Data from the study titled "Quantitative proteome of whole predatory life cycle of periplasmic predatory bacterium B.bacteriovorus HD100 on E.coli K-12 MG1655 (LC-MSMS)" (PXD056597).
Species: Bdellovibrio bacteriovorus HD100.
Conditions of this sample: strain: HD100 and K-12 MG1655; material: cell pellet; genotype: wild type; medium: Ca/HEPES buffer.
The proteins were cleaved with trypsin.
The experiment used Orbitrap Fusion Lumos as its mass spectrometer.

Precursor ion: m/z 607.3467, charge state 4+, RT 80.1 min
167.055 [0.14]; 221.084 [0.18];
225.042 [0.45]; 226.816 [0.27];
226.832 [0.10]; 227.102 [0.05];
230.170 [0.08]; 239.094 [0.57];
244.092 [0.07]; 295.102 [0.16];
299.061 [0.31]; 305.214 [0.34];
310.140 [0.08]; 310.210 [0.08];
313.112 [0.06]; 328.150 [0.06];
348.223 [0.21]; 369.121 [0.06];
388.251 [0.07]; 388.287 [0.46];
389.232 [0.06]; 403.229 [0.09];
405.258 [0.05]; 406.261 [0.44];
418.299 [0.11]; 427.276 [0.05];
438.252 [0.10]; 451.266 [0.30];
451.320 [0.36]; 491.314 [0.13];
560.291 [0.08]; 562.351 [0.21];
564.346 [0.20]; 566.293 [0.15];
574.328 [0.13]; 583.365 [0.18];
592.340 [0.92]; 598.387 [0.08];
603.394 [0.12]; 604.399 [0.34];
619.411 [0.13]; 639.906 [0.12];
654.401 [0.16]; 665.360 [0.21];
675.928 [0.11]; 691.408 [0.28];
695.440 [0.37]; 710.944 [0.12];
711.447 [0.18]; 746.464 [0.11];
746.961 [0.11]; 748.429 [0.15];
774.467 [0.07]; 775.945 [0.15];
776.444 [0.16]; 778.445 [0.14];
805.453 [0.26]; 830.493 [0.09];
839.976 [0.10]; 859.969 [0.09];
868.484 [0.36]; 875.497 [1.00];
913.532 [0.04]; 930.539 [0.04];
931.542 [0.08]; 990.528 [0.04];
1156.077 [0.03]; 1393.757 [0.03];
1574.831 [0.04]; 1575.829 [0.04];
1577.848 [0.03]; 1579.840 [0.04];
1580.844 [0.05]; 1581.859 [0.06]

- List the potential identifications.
  (+304.21)-TWVGGANEK(+304.21)PLVDYLR
Certainty: near certain, 99%
Other possibilities: none found

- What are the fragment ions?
  451.266 -> y3+, 566.293 -> y4+, 665.360 -> y5+, 778.445 -> y6+, 875.497 -> y7+, 438.252 -> y7++, 654.401 -> y8++, 775.945 -> y10++, 839.976 -> y12++, 868.484 -> y13++, 406.261 -> b1+, 592.340 -> b2+, 691.408 -> b3+, 748.429 -> b4+, 805.453 -> b5+, 990.528 -> b7+, 776.444 -> b9++, 859.969 -> y13-NH3++, 574.328 -> b2-H2O+, 564.346 -> a2+, 244.092 -> int. NE, 310.210 -> int. PLV, 562.351 -> int. EK(+304.21), 305.214 -> tag ion

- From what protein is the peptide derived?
  UDP-N-acetylmuramoylalanine--D-glutamate ligase (murD, Q6MIF8), residues 142 to 157.

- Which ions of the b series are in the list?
  b1, b2, b3, b4, b5, b7 and b9.

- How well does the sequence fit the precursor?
  The m/z calculates to 607.3476, so the error is -1.6 ppm.

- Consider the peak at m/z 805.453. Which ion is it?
  The peak at m/z 805.453 belongs to b5+, i.e. the first 5 residues (TWVGG), charge 1+.